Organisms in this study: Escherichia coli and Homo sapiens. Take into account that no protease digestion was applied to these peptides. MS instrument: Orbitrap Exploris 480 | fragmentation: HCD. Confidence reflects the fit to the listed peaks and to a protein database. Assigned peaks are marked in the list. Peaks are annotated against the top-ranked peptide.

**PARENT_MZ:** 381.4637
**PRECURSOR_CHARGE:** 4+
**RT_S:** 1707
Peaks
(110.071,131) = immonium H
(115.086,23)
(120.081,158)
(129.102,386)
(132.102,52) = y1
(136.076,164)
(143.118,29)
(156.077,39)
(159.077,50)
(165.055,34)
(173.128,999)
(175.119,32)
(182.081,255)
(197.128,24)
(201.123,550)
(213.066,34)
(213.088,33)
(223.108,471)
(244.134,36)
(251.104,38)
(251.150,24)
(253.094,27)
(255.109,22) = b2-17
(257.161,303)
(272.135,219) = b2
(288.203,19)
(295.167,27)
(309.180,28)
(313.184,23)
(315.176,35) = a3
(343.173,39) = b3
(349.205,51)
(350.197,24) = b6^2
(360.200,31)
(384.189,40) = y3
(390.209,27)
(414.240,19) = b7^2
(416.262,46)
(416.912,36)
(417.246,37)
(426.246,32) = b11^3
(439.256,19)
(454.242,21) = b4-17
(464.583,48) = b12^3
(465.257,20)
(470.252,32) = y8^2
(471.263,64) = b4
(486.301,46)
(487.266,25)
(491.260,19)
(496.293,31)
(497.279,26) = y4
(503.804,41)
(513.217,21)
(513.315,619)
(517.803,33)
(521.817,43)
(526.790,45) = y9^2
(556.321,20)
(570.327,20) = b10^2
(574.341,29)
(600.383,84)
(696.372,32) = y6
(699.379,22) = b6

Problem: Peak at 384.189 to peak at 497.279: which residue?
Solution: A residue mass of 113.084, that of leucine or isoleucine (L/I), matches the observed gap of 113.090.

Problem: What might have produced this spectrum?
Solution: RDAKLDKAQIHDL
Confidence: secure
Runners-up: none

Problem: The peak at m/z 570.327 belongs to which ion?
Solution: m/z 570.327 is b10^2: the first 10 residues (RDAKLDKAQI), charge 2+.